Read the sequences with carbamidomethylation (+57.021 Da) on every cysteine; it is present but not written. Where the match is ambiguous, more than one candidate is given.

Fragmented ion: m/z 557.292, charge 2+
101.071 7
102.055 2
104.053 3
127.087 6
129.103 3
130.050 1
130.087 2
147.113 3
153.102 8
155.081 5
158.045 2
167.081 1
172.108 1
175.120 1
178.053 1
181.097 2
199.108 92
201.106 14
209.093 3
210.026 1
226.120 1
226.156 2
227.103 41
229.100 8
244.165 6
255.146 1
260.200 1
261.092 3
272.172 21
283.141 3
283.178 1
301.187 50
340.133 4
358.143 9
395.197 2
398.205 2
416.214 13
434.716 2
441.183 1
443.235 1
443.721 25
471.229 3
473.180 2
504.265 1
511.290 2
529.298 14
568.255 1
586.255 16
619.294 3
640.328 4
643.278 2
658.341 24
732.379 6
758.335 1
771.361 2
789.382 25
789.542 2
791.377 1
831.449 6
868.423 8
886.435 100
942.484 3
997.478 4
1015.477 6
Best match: GPQVLDDELK, probability 90%
Modified residues: none
Calculated monoisotopic mass: 1112.5714 Da
Intensity explained: 9%
Bond coverage: 7 of 9
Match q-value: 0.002
Order taken from the database: G1-P2, D7-E8
Fragment matches:
ion	m/z
imm. Q	101.071
a2	127.087
y7	831.449
y6	732.379
b2	155.081
y1	147.113
y1-H2O	129.103
y5	619.294
y8-NH3	942.484
b3	283.141
imm. E	102.055
y1-NH3	130.087
a3	255.146
y2	260.200
y4	504.265

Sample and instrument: The peptides come from proteins digested with trypsin. Spectra from Q Exactive, fragmentation method HCD.